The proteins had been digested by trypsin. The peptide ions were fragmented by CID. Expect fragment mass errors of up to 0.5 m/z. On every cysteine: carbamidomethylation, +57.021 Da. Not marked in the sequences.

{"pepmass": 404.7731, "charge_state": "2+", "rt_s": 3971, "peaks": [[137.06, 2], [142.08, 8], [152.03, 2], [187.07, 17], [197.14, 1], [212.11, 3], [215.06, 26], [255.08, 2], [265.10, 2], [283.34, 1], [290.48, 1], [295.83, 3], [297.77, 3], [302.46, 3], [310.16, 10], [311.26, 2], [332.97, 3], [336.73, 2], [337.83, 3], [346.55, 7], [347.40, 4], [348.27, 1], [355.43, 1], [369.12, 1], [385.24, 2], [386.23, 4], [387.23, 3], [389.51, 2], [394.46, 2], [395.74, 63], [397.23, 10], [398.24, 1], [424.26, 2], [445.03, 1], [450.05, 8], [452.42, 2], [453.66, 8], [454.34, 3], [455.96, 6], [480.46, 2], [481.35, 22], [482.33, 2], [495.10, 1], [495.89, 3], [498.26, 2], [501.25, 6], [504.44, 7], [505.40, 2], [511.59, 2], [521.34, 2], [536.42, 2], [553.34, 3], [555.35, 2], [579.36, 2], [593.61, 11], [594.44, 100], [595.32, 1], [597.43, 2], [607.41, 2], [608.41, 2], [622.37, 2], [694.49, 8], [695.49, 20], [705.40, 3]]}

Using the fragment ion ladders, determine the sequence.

Charge 2+ and m/z 404.7731 put the neutral mass of the precursor at 807.532 Da.

y series, read from the C-terminus, beginning at water plus a proton (19.018):
y? 212.11: +193.09 = residues not identified by this step
y? 424.26: +212.15 = a gap that may be D + P, or L/I + V (this step gives no order)
y? 481.35: +57.09 = G
y? 594.44: +113.09 = L/I
y? 695.49: +101.05 = T
Mass difference, last y ion to MH+: 113.05 = L/I

b ions read from the N-terminal end; the starting point is a proton (1.007):
b2 215.06: +214.05 = a gap that may be D + V, or L/I + T (this step gives no order)
b? 498.26: +283.20 = a gap that may be P + W (this step gives no order)
b? 597.43: +99.17 = V
How far from the last b ion to MH+ minus water? 193.10 = residues not identified by this step

b 498.26 plus y 424.26 differs from the neutral mass plus two protons by 112.97 = L/I

From these steps alone: LTLGLV[gap 193.09]. I and L are not distinguished.

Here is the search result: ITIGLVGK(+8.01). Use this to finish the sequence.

GK(+8.01) weighs 193.131, for the gap of 193.09.
Whole peptide: calculated 807.531 Da, measured 807.532.

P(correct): 0.99
Peaks accounted for:
ion	m/z
y1-H2O	137.06
a2	187.07
y2	212.11
b2	215.06
y6²⁺	297.77
b3-H2O	310.16
prec-H2O²⁺	395.74
y4	424.26
y5	481.35
y5 isotope	482.33
b5	498.26
y6	594.44
y6 isotope	595.32
b6	597.43
y7	695.49